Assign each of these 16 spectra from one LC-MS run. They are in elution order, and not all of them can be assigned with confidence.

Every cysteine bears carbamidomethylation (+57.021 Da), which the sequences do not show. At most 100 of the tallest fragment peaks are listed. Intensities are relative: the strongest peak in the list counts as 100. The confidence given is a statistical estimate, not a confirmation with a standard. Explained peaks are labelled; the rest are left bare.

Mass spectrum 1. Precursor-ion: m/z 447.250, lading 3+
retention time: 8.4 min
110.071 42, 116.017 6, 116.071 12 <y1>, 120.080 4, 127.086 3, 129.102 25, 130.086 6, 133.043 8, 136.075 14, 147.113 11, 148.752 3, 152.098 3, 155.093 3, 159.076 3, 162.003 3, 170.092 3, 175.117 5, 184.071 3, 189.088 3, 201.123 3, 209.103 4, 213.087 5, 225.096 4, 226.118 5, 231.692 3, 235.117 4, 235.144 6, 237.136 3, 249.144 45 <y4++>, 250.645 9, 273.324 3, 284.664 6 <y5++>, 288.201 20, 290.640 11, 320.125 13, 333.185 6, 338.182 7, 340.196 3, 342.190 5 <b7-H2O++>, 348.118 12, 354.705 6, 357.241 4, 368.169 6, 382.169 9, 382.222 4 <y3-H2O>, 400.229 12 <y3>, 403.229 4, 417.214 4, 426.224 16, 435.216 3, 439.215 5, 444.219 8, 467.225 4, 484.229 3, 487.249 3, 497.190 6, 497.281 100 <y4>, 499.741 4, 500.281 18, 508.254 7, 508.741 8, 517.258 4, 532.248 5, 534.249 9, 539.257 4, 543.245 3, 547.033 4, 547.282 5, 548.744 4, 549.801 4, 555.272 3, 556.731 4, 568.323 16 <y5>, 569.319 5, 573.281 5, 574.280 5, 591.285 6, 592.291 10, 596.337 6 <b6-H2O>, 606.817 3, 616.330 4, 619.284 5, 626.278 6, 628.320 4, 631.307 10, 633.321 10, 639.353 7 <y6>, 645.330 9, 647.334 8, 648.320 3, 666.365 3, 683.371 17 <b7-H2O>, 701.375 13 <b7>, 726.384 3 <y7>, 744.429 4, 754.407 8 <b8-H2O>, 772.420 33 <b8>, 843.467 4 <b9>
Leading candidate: KPLTSSSAAPQRP
How sure: 90%
Measured neutral mass: 1338.728 Da

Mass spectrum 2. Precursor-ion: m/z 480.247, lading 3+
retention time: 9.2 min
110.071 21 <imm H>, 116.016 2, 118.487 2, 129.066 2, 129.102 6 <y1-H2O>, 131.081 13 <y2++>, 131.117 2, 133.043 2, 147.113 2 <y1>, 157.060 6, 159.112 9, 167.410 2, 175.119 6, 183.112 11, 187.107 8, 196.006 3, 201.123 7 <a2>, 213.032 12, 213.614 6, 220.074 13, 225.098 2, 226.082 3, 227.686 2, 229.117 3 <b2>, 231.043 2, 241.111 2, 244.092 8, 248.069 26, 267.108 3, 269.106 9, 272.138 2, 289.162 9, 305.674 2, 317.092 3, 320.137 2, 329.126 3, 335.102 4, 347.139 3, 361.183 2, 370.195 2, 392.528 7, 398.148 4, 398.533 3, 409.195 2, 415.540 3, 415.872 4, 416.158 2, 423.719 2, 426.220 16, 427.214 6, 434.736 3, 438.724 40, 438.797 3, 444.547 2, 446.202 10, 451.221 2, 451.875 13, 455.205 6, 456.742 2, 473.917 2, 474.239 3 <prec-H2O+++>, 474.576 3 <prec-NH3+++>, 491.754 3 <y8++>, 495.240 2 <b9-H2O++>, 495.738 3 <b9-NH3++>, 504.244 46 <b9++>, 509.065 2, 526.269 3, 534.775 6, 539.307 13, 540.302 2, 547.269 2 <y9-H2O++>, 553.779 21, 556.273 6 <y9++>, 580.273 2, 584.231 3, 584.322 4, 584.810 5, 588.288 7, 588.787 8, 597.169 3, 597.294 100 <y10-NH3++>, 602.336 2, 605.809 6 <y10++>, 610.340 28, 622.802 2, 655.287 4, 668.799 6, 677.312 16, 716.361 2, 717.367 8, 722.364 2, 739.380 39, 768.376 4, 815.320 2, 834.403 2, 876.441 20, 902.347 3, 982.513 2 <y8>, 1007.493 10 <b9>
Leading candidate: EVVEAHVDQK[Carbamyl]NK
How sure: 55%
Runners-up: EVVEAHVDQKNK[Carbamyl], probability 20%; other, probability 25%
Measured neutral mass: 1437.719 Da

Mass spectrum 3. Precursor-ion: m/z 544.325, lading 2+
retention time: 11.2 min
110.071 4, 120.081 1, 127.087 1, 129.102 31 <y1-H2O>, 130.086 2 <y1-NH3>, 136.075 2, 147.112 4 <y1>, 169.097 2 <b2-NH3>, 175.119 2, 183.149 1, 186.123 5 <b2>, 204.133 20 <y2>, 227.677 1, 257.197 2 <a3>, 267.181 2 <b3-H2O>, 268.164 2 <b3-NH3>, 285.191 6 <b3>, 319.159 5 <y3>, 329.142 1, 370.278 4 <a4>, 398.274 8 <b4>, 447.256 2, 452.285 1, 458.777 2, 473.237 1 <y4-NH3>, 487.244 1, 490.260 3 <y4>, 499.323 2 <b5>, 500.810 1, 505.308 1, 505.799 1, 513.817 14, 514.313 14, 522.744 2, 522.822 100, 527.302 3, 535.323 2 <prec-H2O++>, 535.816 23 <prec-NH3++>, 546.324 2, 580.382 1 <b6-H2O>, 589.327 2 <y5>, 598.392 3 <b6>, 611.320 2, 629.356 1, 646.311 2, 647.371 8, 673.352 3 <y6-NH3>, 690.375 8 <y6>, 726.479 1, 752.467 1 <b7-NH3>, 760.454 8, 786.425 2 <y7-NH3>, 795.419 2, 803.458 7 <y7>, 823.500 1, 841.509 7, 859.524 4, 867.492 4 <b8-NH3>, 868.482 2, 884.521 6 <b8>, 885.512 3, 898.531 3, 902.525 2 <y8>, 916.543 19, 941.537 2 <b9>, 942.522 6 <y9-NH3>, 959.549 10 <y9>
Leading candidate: KGVITVK[Carbamyl]DGK
How sure: 90%
Measured neutral mass: 1086.635 Da

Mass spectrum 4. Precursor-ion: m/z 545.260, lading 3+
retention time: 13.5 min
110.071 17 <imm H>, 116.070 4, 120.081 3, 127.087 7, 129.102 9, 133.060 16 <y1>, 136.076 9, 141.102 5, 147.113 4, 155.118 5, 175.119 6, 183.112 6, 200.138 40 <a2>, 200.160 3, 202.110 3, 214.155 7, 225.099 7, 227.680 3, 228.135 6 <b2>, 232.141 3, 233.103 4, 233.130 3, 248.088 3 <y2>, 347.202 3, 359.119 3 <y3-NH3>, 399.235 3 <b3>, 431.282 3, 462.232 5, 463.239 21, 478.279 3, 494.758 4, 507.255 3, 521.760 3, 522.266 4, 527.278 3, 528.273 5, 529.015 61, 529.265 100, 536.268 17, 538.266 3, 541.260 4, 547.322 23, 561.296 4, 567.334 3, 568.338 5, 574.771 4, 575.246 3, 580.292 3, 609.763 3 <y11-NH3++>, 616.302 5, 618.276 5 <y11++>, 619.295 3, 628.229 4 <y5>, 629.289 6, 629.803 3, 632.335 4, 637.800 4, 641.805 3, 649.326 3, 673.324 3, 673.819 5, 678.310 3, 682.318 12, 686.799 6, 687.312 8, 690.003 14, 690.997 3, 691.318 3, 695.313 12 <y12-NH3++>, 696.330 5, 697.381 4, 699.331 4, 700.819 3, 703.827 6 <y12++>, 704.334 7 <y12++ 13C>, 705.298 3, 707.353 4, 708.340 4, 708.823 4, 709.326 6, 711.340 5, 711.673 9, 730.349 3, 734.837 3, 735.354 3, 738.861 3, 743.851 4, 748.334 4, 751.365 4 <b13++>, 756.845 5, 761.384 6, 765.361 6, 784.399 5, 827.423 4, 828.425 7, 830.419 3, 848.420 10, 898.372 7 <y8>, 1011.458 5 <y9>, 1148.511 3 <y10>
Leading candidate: NIK[Carbamyl]SHLGNVHDQDN
How sure: 75%
Runners-up: other, probability 25%
Measured neutral mass: 1632.758 Da

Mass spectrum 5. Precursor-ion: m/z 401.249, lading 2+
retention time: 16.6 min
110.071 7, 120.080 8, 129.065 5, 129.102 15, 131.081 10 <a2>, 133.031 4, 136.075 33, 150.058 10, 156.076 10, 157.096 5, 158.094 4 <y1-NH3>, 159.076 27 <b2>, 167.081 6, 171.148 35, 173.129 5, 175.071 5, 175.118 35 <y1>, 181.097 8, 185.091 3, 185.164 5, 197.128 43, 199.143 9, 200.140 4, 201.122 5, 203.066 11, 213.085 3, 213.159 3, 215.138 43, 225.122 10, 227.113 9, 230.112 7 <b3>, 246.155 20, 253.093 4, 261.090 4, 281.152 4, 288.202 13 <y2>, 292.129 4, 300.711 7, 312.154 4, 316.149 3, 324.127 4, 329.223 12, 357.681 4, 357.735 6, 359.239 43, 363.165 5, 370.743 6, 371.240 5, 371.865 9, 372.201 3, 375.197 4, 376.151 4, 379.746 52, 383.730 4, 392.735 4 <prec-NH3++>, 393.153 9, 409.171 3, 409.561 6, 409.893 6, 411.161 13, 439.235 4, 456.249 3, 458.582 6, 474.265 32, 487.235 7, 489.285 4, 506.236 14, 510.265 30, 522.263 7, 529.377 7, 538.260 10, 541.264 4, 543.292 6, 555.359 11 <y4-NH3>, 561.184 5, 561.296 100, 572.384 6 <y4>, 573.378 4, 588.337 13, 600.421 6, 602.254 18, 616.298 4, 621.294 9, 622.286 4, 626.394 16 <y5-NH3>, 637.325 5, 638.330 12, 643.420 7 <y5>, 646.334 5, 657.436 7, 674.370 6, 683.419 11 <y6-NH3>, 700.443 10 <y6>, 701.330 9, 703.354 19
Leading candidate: TGAK[Carbamyl]LLR
How sure: 90%
Measured neutral mass: 800.483 Da

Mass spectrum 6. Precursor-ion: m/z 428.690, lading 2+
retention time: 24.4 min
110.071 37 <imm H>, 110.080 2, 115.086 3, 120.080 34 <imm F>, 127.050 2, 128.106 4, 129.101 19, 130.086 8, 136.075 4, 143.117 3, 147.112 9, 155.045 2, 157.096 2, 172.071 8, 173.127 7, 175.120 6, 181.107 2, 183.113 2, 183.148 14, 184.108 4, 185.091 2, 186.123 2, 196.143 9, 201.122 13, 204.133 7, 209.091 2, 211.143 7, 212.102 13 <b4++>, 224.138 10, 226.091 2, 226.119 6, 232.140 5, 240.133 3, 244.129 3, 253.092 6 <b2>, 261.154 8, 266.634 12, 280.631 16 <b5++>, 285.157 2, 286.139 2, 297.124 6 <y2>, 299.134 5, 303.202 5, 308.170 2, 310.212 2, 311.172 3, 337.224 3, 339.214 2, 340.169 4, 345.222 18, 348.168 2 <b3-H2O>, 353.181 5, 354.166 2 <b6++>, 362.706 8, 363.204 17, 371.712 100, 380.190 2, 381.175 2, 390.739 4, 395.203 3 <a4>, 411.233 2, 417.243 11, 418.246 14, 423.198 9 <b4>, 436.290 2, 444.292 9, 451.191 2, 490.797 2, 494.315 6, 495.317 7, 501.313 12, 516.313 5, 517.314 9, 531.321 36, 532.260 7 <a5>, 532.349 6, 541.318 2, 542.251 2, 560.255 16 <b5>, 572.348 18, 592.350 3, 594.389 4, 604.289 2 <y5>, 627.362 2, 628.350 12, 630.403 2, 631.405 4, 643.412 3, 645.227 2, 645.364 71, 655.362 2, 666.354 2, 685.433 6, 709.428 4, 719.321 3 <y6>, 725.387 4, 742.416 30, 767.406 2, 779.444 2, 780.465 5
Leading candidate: HDLGHFM
How sure: 35%
Runners-up: other, probability 65%
Measured neutral mass: 855.365 Da

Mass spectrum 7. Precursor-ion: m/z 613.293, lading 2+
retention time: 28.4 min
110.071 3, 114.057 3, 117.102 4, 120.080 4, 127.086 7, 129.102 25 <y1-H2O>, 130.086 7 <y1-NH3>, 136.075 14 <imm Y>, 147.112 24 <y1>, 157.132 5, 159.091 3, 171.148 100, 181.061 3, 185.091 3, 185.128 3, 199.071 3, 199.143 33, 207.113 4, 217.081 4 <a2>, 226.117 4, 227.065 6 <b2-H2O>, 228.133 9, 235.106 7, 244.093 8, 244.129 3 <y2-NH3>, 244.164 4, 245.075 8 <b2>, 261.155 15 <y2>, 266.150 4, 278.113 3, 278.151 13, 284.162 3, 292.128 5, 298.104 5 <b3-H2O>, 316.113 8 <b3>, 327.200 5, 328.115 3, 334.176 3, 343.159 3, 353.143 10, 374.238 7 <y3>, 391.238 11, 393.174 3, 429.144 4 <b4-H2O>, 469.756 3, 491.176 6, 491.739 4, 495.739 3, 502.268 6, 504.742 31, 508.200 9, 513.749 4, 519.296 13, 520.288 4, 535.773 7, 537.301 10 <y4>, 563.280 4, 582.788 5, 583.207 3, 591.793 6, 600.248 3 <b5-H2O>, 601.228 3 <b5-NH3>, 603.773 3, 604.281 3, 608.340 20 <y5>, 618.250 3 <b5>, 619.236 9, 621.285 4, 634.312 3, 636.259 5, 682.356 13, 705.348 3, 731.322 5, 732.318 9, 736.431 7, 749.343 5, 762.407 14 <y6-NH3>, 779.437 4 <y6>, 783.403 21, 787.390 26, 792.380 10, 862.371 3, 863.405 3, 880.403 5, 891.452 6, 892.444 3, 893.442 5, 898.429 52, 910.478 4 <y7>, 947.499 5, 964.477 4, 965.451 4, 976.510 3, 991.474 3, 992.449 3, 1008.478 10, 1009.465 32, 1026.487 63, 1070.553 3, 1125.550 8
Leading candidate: EDAMK[Carbamyl]AYINK
How sure: 90%
Measured neutral mass: 1224.571 Da

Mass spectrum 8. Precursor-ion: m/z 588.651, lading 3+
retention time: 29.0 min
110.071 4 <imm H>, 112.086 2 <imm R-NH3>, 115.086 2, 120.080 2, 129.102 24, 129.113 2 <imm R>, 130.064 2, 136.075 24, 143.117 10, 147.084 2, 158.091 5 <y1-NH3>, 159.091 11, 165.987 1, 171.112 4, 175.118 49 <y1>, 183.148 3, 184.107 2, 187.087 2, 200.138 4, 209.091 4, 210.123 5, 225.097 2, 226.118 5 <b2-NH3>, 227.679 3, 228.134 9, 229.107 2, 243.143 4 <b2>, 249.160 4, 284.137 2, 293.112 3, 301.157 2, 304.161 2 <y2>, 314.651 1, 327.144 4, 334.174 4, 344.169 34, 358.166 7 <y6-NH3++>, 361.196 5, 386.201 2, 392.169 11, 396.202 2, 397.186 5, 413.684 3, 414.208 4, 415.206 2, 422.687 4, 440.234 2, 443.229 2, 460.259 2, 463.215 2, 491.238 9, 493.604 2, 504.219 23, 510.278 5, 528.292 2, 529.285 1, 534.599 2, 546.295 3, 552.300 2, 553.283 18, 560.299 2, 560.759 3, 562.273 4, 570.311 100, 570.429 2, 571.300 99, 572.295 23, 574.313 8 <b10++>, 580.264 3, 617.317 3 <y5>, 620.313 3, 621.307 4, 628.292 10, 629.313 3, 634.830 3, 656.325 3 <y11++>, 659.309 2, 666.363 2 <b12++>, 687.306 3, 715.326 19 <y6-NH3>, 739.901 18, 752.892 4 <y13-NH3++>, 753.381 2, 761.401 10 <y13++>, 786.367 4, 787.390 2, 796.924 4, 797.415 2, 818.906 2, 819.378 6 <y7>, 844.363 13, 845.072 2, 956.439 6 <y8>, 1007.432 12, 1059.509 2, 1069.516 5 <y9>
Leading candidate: KNPIAK[Carbamyl]IHSDLAEER
How sure: 75%
Runners-up: other, probability 25%
Measured neutral mass: 1762.931 Da

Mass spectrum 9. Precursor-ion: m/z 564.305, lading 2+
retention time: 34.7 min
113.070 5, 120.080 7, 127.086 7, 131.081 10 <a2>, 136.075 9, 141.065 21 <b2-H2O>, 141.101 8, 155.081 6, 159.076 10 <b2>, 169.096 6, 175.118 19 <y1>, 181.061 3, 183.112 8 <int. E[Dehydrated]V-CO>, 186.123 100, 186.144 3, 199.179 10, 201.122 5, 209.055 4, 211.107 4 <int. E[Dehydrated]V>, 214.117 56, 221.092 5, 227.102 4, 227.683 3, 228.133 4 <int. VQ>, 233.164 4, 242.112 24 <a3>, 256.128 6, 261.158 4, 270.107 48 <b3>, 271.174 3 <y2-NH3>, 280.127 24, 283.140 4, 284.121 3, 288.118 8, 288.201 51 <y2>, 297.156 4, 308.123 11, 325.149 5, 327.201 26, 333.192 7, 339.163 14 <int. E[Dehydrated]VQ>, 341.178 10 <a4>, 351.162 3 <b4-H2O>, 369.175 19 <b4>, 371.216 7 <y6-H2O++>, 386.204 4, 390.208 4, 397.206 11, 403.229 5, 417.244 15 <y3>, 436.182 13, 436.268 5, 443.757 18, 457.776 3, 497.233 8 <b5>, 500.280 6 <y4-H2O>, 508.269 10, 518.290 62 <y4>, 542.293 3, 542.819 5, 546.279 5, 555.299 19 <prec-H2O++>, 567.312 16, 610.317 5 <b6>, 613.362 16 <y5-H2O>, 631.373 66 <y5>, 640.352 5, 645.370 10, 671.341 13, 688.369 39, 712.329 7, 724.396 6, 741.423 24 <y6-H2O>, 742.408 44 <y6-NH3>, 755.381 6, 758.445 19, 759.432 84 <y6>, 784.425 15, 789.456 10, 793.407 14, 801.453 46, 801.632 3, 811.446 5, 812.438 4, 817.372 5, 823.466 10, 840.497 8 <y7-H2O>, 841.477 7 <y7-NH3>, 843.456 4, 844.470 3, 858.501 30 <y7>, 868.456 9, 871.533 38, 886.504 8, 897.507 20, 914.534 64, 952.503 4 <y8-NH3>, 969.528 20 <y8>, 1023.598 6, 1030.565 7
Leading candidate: GTE[Dehydrated]VQLTELR
How sure: 80%
Runners-up: other, probability 20%
Measured neutral mass: 1126.595 Da

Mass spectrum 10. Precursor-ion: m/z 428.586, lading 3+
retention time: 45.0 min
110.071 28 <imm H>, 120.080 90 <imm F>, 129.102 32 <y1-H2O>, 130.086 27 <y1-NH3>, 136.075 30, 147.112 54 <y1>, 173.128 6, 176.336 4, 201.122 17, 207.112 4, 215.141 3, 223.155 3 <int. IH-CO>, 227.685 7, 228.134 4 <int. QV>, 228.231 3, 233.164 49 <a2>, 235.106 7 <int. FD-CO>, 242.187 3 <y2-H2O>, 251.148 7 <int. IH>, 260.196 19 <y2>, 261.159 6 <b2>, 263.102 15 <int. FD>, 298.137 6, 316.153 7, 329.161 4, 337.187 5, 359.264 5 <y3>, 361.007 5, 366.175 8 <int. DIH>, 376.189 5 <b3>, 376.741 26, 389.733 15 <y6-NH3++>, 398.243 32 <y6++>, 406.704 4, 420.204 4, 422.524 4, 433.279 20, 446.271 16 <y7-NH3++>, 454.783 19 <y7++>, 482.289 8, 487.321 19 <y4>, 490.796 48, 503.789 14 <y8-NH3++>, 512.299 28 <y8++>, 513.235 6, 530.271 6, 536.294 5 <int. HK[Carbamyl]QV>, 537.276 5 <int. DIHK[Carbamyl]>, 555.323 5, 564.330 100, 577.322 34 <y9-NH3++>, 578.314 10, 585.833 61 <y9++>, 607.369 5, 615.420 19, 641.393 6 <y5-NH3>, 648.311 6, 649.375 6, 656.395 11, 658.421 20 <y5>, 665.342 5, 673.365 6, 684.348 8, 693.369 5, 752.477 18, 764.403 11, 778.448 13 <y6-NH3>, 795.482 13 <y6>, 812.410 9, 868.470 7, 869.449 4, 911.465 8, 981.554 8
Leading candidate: LFDIHK[Carbamyl]QVLK
How sure: 90%
Measured neutral mass: 1282.736 Da

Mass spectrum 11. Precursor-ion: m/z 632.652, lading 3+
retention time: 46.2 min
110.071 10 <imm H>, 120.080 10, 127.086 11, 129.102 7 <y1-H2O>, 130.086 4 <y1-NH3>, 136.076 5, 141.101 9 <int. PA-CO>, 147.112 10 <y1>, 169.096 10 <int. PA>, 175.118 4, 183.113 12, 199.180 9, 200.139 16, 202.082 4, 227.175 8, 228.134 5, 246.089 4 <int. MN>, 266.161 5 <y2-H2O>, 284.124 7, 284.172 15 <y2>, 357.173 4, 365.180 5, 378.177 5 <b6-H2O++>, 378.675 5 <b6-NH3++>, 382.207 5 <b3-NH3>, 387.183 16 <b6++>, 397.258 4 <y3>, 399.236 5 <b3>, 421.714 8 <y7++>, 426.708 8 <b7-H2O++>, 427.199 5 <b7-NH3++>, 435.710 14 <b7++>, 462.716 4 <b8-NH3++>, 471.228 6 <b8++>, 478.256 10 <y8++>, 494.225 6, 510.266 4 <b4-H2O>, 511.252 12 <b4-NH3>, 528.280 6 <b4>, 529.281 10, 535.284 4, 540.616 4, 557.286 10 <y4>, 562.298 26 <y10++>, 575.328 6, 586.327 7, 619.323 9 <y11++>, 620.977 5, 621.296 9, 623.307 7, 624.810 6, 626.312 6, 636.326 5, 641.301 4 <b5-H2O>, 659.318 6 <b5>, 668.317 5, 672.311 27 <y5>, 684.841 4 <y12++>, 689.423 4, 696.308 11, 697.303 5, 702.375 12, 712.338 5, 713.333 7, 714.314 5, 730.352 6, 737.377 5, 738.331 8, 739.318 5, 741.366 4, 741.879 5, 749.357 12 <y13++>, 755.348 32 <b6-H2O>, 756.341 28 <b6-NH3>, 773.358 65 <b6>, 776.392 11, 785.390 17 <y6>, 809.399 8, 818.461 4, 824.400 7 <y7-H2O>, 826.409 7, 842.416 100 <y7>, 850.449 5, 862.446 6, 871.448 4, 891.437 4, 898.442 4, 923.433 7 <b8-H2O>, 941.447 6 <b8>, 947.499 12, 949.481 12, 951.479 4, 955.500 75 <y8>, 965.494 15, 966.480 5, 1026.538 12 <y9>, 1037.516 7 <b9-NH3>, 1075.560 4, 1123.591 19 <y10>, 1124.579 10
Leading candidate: [Carbamyl]-QVKEMNPALGIDCLHK
How sure: 85%
Runners-up: other, probability 15%
Measured neutral mass: 1894.934 Da

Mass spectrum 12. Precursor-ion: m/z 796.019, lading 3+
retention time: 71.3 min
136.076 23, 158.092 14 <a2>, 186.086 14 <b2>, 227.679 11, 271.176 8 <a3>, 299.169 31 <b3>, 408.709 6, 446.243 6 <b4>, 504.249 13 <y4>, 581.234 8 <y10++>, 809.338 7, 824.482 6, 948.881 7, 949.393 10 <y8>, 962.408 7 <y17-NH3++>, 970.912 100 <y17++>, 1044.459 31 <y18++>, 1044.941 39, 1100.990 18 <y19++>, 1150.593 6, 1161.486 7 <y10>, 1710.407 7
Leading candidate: NALFPEVFSPTPDENSDQNSR, carrying a sodium ion in place of a proton (+21.982 Da) at an undetermined site
How sure: 40%
Runners-up: other, probability 60%
Measured neutral mass: 2385.035 Da

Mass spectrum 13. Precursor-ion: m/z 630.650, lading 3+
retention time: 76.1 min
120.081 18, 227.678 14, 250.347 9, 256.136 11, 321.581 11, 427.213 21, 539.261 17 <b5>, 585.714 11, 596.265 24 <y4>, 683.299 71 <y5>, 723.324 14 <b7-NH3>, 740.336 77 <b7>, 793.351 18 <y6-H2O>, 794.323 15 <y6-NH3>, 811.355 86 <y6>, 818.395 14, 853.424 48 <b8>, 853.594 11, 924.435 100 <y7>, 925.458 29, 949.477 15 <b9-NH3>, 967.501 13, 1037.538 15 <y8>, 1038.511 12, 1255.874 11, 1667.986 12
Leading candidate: PACPLSNLLLQSYEER
How sure: 90%
Measured neutral mass: 1888.928 Da

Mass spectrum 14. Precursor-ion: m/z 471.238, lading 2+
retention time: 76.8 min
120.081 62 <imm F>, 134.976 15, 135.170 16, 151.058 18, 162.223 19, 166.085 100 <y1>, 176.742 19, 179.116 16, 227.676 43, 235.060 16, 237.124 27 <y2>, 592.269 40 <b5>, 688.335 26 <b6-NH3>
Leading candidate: NYSNLLAF
How sure: 75%
Runners-up: other, probability 25%
Measured neutral mass: 940.461 Da

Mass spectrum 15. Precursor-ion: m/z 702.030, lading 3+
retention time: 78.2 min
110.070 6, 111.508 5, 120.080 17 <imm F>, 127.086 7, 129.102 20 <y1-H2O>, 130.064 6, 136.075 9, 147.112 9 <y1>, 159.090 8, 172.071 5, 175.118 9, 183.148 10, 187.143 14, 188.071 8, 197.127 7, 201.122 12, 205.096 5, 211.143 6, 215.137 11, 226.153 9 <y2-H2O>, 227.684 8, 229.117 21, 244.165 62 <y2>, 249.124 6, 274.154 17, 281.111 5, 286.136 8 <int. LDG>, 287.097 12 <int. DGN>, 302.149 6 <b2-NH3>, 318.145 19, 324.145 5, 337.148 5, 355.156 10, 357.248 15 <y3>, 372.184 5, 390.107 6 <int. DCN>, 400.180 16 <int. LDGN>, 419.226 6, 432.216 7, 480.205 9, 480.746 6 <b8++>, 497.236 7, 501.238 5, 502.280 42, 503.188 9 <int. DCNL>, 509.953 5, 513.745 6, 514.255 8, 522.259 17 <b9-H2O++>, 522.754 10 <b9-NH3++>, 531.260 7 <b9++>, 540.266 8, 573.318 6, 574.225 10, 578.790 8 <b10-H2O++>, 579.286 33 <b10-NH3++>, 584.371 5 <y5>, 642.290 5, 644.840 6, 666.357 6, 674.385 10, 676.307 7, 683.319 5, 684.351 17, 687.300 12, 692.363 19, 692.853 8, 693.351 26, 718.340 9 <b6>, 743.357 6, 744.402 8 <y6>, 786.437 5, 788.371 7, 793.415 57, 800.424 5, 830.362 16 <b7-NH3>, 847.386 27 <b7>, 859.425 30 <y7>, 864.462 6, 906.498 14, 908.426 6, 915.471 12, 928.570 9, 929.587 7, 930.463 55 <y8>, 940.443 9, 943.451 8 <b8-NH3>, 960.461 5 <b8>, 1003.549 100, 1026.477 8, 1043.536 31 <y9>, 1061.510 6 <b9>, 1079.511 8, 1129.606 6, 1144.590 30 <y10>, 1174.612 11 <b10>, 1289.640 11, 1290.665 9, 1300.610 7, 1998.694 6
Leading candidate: K[Carbamyl]FLDGNELTLADCNLLPK
How sure: 80%
Runners-up: [Carbamyl]-KFLDGNELTLADCNLLPK, probability 5%; other, probability 15%
Measured neutral mass: 2103.068 Da

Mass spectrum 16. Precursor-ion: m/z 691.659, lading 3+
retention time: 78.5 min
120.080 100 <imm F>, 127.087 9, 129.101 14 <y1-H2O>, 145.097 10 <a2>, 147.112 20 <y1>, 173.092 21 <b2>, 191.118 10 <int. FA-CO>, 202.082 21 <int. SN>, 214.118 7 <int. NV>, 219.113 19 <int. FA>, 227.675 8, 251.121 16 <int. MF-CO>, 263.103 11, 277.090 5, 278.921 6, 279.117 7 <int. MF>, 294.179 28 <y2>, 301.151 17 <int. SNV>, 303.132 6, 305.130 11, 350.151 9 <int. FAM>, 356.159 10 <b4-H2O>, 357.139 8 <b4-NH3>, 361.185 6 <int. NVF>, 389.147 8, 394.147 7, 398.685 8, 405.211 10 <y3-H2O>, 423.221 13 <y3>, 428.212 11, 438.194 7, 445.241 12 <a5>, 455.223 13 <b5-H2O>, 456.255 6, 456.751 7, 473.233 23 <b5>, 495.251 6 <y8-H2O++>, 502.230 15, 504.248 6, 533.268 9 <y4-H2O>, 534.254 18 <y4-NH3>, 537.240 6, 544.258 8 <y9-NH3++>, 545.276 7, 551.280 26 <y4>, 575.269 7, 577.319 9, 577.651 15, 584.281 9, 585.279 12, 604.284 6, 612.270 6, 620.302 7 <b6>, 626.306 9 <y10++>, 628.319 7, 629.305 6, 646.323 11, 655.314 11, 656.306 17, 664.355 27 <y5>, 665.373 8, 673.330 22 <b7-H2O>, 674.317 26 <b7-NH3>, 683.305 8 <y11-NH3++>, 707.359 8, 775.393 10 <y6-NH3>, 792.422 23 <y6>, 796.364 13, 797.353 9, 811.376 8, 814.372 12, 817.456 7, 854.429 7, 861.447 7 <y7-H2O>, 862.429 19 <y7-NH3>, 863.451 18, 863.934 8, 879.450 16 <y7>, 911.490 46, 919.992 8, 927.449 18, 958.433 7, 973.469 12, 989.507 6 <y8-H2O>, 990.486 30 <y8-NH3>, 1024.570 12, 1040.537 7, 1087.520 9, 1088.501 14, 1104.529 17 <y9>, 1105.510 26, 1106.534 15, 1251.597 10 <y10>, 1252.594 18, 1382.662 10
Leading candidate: ATSNVFAMFD[Dehydrated]QSQIQEFK
How sure: 85%
Runners-up: other, probability 15%
Measured neutral mass: 2071.955 Da

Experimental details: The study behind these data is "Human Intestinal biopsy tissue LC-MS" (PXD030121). This sample is of Homo sapiens origin. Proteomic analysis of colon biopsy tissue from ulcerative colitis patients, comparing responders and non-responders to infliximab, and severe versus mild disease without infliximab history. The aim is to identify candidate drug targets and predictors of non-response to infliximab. Sample conditions: material: colon biopsy tissue; clinical group: severe ulcerative colitis; treatment: none (no infliximab history). Proteins were subjected to digestion with trypsin. Spectra from Orbitrap Exploris 480, fragmentation method HCD.